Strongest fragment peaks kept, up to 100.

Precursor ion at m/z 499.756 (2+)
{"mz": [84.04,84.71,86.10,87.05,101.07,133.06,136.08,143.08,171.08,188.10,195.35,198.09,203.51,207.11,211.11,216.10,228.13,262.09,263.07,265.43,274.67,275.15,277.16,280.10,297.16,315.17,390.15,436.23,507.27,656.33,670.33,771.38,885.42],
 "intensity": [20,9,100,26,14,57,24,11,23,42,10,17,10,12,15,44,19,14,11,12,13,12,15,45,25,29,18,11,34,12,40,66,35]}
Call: INTYANFR (0.99)
Mods: none
Order not shown by the fragments: N6-R8
Peak identities: 86.10 = imm(L/I) | 771.38 = y(6)+ | 216.10 = int. NT | 188.10 = int. NT-CO | 670.33 = y(5)+ | 885.42 = y(7)+ | 507.27 = y(4)+ | 87.05 = imm(N) | 136.08 = imm(Y) | 228.13 = b(2)+ | 198.09 = int. NT-H2O | 211.11 = b(2)-NH3+ | 436.23 = y(3)+

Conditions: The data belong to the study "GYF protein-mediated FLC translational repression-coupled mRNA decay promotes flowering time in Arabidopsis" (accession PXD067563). Taxonomy: Arabidopsis thaliana. Conditions of this sample: material: seedlings; time: 1 week old; genotype: gyf-1 complemented with pGYF1-GYF1-GFP; treatment: GFP-Trap pull-down; extract: GFP-Trap immunoprecipitate, on-bead digest. Proteolysis: trypsin. The peptide ions were fragmented by HCD; the mass spectrometer was Orbitrap Eclipse.